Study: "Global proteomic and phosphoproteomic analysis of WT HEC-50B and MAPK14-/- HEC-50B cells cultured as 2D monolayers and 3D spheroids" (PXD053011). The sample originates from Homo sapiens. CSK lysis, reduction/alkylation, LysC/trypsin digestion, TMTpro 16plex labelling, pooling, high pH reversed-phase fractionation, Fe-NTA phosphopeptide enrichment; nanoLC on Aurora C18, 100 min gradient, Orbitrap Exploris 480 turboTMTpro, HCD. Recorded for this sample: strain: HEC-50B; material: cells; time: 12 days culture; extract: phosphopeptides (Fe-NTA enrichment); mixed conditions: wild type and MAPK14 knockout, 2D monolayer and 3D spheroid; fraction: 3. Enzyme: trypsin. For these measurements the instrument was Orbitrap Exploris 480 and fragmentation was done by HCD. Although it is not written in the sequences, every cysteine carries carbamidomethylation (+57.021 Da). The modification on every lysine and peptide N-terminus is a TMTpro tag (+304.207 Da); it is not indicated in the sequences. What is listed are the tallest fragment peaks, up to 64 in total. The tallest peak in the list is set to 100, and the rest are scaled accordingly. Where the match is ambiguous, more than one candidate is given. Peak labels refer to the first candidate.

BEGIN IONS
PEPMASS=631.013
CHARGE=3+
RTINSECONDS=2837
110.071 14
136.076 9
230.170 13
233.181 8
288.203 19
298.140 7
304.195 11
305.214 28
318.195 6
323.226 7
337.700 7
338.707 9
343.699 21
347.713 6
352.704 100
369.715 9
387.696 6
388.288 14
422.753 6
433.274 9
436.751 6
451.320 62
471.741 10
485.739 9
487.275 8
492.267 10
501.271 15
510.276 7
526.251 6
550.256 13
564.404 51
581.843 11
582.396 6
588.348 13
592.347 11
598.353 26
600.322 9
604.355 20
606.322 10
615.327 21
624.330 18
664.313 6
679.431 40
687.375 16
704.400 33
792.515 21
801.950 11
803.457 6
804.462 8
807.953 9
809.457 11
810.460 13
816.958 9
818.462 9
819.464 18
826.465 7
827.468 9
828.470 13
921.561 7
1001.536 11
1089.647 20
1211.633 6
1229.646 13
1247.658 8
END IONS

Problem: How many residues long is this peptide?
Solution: 11 residues.

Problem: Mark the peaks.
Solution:
451.32  y1 +K
564.40  y2 +L
679.43  y3 +D
792.52  y4 +L
921.56  y5 +E
1089.65  y7 +PA
318.20  b3 2+ +RSS
485.74  b6 2+ +S(ph)PA
550.26  b7 2+ +E
664.31  b9 2+ +LD
704.40  b4-H3PO4
352.70  b4-H3PO4 2+
436.75  b6-H3PO4 2+
1001.54  b7-H3PO4
501.27  b7-H3PO4 2+
1229.65  b9-H3PO4
615.33  b9-H3PO4 2+
598.35  precursor-H3PO4 3+
298.14  internal PAE
526.25  internal PAELD
305.21  intact tag

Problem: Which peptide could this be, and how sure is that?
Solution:
1. RSSS(ph)PAELDLK (0.98)

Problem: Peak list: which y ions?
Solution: y1, y2, y3, y4, y5 and y7.

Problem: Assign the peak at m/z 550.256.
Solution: m/z 550.256: b7 2+, the first 7 residues (RSSSPAE), charge 2+.